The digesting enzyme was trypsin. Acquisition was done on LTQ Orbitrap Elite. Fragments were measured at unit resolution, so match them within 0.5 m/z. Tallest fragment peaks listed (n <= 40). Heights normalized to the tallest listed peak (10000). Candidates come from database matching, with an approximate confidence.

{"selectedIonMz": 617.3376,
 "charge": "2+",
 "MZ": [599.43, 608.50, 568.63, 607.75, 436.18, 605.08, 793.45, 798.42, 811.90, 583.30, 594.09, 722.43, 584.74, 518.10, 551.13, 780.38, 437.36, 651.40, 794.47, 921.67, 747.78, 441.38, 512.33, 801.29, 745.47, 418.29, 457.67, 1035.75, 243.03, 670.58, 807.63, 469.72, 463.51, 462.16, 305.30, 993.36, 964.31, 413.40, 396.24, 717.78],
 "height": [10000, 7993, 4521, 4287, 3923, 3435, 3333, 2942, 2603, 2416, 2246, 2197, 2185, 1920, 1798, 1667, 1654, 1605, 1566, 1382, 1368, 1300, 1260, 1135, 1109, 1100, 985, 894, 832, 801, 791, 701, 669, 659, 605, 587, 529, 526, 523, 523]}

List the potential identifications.
VVNGAAASQPPSK(+8.01)
Conf.: confident, 99%
Could also be: none in contention

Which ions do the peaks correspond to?
precursor-H2O++ 608.50, y4 436.18, y8 793.45, b9 798.42, b7 583.30, y7 722.43, b9-H2O 780.38, y6 651.40, y8 iso1 794.47, b5 441.38, b6 512.33, y4-H2O 418.29, a5 413.40

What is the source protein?
Splicing factor 3B subunit 1 (SF3B1, O75533), residues 183 to 195.

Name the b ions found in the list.
b5, b6, b7 and b9.

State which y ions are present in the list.
y4, y6, y7 and y8.

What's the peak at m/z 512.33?
The signal at m/z 512.33 is annotated b6: the first 6 residues (VVNGAA), charge 1+.